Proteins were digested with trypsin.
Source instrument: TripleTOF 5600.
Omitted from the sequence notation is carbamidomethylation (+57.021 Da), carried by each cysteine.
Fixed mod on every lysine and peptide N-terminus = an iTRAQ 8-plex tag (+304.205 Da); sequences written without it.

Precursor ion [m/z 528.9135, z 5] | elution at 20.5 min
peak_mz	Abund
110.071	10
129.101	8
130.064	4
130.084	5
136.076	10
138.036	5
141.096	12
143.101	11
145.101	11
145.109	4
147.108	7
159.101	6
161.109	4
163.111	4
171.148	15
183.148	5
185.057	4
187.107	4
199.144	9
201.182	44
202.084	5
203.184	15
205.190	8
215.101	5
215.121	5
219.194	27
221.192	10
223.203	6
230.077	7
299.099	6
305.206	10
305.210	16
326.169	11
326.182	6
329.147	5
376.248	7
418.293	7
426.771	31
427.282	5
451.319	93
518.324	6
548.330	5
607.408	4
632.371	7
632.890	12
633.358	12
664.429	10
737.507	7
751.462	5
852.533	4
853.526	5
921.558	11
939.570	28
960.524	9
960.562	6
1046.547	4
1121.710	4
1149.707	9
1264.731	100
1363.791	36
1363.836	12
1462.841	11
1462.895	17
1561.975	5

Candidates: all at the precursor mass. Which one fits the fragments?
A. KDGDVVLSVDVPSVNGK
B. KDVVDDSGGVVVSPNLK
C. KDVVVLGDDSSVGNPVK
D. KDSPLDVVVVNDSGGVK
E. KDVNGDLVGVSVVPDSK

Answer D: KDSPLDVVVVNDSGGVK.

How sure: 0.99
Marked peaks:
b6 1264.731
y1 451.319
b7 1363.791
b2^2 426.771
b3 939.570
b8 1462.895
cleaved tag 305.210
int. VV-28 171.148
b3-18 921.558
int. PLD 326.169
y4 664.429
b5 1149.707
int. VV 199.144
int. ND 230.077
b1 737.507
int. VND 329.147
int. SGG 202.084
int. DV 215.101
y5 751.462
y3 607.408
b2 852.533
a5 1121.710
int. DV-28 187.107